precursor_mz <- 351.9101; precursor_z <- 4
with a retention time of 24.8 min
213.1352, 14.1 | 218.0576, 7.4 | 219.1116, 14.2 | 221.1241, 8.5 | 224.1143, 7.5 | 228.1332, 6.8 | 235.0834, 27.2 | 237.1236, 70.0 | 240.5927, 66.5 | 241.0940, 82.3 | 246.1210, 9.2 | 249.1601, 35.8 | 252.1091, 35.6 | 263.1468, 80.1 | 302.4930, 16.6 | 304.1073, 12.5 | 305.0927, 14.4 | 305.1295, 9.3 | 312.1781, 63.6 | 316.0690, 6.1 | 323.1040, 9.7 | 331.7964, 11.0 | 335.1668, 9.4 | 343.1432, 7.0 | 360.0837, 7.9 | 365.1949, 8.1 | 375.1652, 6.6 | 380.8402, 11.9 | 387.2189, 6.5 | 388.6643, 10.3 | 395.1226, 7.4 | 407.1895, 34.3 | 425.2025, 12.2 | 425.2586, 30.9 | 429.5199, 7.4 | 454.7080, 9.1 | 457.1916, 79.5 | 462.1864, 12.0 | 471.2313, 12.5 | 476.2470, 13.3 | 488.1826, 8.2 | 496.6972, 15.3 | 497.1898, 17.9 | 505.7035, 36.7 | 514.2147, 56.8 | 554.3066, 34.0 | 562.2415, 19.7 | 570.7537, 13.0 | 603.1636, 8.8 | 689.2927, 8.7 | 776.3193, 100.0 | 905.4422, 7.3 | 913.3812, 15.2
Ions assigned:
776.32	y(5)
457.19	y(6)++
237.12	a(2)
312.18	y(2)
514.21	y(7)++
505.70	y(7)-NH3++
252.11	int(NH)
554.31	y(4)
425.26	y(3)
562.24	y(8)-NH3++
913.38	y(6)
213.14	y(3)++
570.75	y(8)++
380.84	y(8)+++
388.66	y(5)++
305.13	y(6)+++
603.16	int(NHC[Cysteinyl]E)
365.19	int(LNH)
224.11	int(NH-CO)
343.14	y(7)+++
228.13	int(LN)
Assignment: TYLNHC[Cysteinyl]ELHR
How sure: good, 90%
Mods: cysteinylation on C6 | Calculated mass: 1403.6074 Da | Precursor error: +2.7 ppm | Intensity explained: 52% | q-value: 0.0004

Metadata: This sample is of Homo sapiens origin. Experimental condition: method: label-free LC-MS/MS, Q Exactive HF-X. Protein cleavage by trypsin. Frag. method: HCD.